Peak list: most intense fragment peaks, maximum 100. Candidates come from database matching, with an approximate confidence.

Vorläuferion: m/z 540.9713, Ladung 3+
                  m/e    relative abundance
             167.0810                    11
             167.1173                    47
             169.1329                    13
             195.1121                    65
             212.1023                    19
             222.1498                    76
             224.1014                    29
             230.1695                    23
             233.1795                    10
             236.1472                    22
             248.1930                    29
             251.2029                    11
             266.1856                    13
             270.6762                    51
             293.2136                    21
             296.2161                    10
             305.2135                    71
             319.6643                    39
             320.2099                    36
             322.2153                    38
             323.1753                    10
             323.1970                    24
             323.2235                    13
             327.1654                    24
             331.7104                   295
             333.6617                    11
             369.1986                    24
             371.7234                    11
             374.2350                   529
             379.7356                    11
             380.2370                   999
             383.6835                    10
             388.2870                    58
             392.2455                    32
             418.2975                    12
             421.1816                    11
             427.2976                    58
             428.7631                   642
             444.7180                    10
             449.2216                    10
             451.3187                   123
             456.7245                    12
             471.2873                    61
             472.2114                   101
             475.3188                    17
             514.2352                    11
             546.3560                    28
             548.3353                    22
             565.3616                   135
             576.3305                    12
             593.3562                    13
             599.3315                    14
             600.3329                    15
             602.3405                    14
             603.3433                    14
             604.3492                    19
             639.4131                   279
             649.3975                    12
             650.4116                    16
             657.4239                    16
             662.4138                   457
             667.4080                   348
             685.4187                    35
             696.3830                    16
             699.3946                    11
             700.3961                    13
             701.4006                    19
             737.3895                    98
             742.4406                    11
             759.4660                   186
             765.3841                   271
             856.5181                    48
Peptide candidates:
* [TMTpro]-S[Phospho]PPVPPPNK[TMTpro] (high, 99%)
PTMs: a TMTpro tag on the N-terminus, phosphorylation on S1 and a TMTpro tag on K9
Formula: C59[13C]14H120N13[15N]4O21P
Precursor error: -0.8 ppm
Intensity explained: 69%
Residues whose order the peaks leave open: P2-V4
Ion assignments: 451.3187 is y(1); 565.3616 is y(2); 662.4138 is y(3); 331.7104 is y(3)²⁺; 759.4660 is y(4); 380.2370 is y(4)²⁺; 856.5181 is y(5); 428.7631 is y(5)²⁺; 472.2114 is b(1); 765.3841 is b(4); 548.3353 is y(2)-NH3; 323.1970 is y(3)-NH3²⁺; 742.4406 is y(4)-NH3; 371.7234 is y(4)-NH3²⁺; 471.2873 is b(2)-H3PO4; 667.4080 is b(4)-H3PO4; 737.3895 is a(4); 167.1173 is int. PP-CO; 195.1121 is int. PP; 212.1023 is int. PN; 305.2135 is intact tag

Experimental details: Recorded for this sample: fraction: 1. Digestion protease: trypsin. Fragmentation mode: HCD.